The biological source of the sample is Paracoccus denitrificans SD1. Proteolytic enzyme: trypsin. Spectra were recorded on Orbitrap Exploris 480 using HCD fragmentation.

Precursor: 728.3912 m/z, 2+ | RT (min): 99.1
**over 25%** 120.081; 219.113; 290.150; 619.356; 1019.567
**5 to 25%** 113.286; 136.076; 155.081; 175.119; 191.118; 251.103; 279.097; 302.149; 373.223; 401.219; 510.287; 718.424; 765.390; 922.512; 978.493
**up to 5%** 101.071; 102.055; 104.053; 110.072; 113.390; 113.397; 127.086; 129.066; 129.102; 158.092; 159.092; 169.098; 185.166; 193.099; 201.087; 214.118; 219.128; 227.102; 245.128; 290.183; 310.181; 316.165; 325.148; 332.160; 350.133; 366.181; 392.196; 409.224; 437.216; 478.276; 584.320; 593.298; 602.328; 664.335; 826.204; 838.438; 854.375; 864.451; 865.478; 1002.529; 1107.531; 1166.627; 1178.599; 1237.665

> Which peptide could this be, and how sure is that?
1. AFAFPGFVPAYIR	99%

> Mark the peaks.
imm. F: 120.081
internal PG-CO: 127.086
imm. Y: 136.076
internal PG: 155.081
y1-NH3+: 158.092
internal PA: 169.098
y1+: 175.119
a2+: 191.118
b2+: 219.113
internal FP: 245.128
b3+: 290.150
internal FPG: 302.149
internal AFP: 316.165
internal PAY: 332.160
internal FAF: 366.181
internal PGFV: 401.219
a4+: 409.224
b4+: 437.216
y9++: 510.287
y5-NH3+: 602.328
y5+: 619.356
y6+: 718.424
y8+: 922.512
y9+: 1019.567
y10+: 1166.627
y11+: 1237.665

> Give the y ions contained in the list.
y1, y5, y6, y8, y9, y10 and y11.

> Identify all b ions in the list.
b2, b3 and b4.